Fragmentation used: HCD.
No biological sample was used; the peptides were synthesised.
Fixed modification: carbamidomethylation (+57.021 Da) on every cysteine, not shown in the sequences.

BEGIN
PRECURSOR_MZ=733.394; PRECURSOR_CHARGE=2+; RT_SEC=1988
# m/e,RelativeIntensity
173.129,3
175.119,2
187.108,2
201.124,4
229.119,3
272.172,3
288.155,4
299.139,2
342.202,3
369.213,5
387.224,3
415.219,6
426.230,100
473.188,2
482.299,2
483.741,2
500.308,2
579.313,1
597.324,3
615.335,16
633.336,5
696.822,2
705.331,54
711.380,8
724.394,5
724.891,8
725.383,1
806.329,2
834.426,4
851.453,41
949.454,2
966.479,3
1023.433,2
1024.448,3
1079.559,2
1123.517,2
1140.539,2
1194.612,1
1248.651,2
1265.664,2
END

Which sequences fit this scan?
{"TVSVLDPYYRPR": "99%"}

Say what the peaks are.
173.13: a2
175.12: y1
187.11: internal VS
201.12: b2
229.12: internal LD
272.17: y2
288.16: b3
369.21: b4-H2O
387.22: b4
415.22: internal SVLD
426.23: y6 2+
482.30: b5-H2O
483.74: y7 2+
500.31: b5
597.32: b6-H2O
615.34: b6
633.34: y10 2+
724.39: prec-H2O 2+
724.89: prec-H2O 2+ M+1
834.43: y6-NH3
851.45: y6
949.45: y7-NH3
966.48: y7
1079.56: y8
1194.61: b10
1265.66: y10

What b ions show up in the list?
b2, b3, b4, b5, b6 and b10.

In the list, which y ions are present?
y1, y2, y6, y7, y8 and y10.

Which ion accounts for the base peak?
The peak at m/z 426.230 comes from y6 2+, that is, the last 6 residues (PYYRPR), charge 2+.